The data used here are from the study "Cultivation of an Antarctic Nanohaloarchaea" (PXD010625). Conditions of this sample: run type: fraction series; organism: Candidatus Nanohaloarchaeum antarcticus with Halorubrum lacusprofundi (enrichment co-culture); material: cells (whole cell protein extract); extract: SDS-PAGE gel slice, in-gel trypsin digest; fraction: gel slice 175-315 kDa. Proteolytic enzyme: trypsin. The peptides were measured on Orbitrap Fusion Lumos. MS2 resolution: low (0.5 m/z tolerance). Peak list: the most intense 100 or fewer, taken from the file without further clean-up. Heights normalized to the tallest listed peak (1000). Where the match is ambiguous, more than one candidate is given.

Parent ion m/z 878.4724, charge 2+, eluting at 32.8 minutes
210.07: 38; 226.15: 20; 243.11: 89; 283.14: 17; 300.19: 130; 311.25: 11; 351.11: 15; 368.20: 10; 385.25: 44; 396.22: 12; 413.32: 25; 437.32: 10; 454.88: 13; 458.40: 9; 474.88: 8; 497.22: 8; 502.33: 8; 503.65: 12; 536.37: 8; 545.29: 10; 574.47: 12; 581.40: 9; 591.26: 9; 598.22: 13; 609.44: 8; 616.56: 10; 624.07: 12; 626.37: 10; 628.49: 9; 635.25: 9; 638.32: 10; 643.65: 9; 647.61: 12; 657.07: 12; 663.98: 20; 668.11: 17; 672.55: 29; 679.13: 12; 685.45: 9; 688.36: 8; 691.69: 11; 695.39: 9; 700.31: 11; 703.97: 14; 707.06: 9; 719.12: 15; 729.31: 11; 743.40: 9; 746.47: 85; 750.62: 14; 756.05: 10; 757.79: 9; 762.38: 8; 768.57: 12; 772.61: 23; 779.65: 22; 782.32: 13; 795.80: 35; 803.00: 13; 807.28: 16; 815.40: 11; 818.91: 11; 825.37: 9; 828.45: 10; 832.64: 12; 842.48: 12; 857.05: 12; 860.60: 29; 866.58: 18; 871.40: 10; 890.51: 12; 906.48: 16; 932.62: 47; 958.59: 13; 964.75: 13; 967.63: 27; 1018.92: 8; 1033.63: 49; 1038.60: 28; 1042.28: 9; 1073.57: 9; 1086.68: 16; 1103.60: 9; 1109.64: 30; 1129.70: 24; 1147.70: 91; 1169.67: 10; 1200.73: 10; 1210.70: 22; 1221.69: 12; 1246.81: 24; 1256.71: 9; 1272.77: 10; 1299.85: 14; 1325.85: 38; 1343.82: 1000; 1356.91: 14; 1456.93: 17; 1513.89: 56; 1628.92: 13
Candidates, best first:
1. NQGIPVNTGEPIVVYR - 99%
Mods: none | Molecular formula: C78H126N22O24 | Calculated monoisotopic mass: 1754.9315 Da | Precursor mass error: -0.7 ppm | Observed mass: 1754.930 Da | Order not fixed by the main ion series: N1-Q2, G9-E10, P11-R16
Peak identities:
mz,ion
746.47,y6
932.62,y8
1033.63,y9
1147.70,y10
1246.81,y11
1343.82,y12
672.55,y12^2
1513.89,y14
243.11,b2
300.19,b3
413.32,b4
1129.70,y10-18
1325.85,y12-18
385.25,a4